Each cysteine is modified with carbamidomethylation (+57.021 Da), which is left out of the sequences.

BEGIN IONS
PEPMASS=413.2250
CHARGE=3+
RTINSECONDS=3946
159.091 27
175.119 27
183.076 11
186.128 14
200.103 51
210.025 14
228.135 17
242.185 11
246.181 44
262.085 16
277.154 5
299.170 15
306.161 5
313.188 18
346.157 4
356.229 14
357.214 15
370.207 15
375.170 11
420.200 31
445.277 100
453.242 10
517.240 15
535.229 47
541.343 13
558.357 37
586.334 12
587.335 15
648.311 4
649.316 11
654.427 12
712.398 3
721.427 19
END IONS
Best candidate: AALNM[Oxidation]YIAQVK [0.99]
Modifications: oxidation on M5; Elemental formula: C55H92N14O16S; Theoretical neutral mass: 1236.6536 Da; Cleavages seen: 5 of 10; Observed mass: 1236.653 Da
Peak labels:
m/z 445.277: y(4)
m/z 246.181: y(2)
m/z 558.357: y(5)
m/z 721.427: y(6)
m/z 313.188: int(IAQ)
m/z 299.170: int(ALN)
m/z 370.207: b(4)
m/z 357.214: y(3)-NH3
m/z 517.240: b(5)
m/z 356.229: y(3)-H2O
m/z 375.170: int(LNM[Oxidation])
m/z 453.242: b(5)-CH4SO
Probable co-eluting peptide: KLTGWLDNMR (3+), giving y(1) 175.119, b(2) 242.185, y(2) 306.161, y(3) 420.200, y(4) 535.229, b(5) 586.334, y(5) 648.311

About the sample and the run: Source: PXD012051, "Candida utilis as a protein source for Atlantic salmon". This sample is of Salmo salar origin. Conditions of this sample: material: blood plasma. Protein cleavage by trypsin. Note that the instrument was Q Exactive.